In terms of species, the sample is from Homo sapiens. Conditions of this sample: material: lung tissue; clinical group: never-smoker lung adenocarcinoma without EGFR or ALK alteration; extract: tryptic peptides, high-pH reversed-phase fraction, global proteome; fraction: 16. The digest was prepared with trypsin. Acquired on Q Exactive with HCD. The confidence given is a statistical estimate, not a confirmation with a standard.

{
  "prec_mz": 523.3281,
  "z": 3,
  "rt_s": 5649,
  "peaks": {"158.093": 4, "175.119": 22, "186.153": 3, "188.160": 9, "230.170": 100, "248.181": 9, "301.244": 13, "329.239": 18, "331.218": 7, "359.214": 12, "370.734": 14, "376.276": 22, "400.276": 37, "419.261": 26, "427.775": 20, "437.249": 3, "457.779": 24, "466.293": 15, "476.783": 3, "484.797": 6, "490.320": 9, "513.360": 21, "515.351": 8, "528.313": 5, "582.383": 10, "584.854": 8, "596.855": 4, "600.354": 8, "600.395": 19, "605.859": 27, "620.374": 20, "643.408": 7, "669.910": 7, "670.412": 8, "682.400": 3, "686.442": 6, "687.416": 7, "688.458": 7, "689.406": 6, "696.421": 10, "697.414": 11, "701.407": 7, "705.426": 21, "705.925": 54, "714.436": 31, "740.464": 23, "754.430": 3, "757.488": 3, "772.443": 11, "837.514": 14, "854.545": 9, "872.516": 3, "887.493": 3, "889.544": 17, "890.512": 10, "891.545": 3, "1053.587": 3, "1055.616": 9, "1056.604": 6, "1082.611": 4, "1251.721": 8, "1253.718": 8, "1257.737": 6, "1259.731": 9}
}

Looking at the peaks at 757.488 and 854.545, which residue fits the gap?
Difference 97.057, in line with proline (P) (residue mass 97.053).

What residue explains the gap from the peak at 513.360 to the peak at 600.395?
Measured gap 87.035 versus residue mass 87.032: a match to serine (S).

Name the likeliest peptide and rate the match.
(tmt)-VAISNPPQRK(tmt) - very strong, 99%

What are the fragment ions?
230.170 = intact tag; 301.244 = a1; 329.239 = b1; 370.734 = y4-NH3²⁺; 376.276 = y1; 400.276 = b2; 419.261 = y5-NH3²⁺; 427.775 = y5²⁺; 484.797 = y6²⁺; 513.360 = b3; 515.351 = y2-NH3; 528.313 = y7²⁺; 582.383 = b4-H2O; 584.854 = y8²⁺; 596.855 = b9²⁺; 600.395 = b4; 620.374 = y9²⁺; 643.408 = y3-NH3; 686.442 = a5; 696.421 = b5-H2O; 697.414 = b5-NH3; 714.436 = b5; 740.464 = y4-NH3; 757.488 = y4; 837.514 = y5-NH3; 854.545 = y5; 1055.616 = y7

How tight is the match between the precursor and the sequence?
The expected m/z is 523.3277, making the error +0.8 ppm.